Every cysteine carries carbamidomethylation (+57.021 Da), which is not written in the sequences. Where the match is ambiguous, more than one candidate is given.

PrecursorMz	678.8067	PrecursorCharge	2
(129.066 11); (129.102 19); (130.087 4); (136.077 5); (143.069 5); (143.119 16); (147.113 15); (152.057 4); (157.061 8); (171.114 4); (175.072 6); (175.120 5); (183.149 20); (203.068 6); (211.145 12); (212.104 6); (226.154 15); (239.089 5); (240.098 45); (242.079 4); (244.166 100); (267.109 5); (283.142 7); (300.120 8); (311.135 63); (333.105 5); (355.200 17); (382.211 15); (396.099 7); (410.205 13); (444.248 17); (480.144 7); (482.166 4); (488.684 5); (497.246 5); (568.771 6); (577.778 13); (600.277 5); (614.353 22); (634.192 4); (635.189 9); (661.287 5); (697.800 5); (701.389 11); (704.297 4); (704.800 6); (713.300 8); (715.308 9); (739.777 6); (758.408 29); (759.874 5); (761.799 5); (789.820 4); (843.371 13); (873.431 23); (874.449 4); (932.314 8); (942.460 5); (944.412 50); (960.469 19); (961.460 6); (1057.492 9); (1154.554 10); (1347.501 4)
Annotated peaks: 136.077 immonium Y; 175.072 a2; 175.120 y1; 203.068 b2; 300.120 b3; 568.771 y9-H2O²⁺; 577.778 y9²⁺; 600.277 y4; 715.308 y5; 843.371 y6; 944.412 y7; 1057.492 y8; 1154.554 y9
Interpretation: SDPITQDDFYR [99%]
Mods: none | Formula: C59H85N15O22 | Theoretical neutral mass: 1355.5994 Da | Precursor mass error: -0.4 ppm | Intensity explained: 18% | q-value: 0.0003 | Organism: Aspergillus oryzae | Observed mass: 1355.599 Da

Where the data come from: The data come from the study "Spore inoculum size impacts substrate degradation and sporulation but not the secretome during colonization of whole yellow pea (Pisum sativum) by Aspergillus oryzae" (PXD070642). Organisms in this study: Lathyrus oleraceus and Aspergillus oryzae RIB40. The protease here was trypsin. What were the spectra measured on? Orbitrap Exploris 480.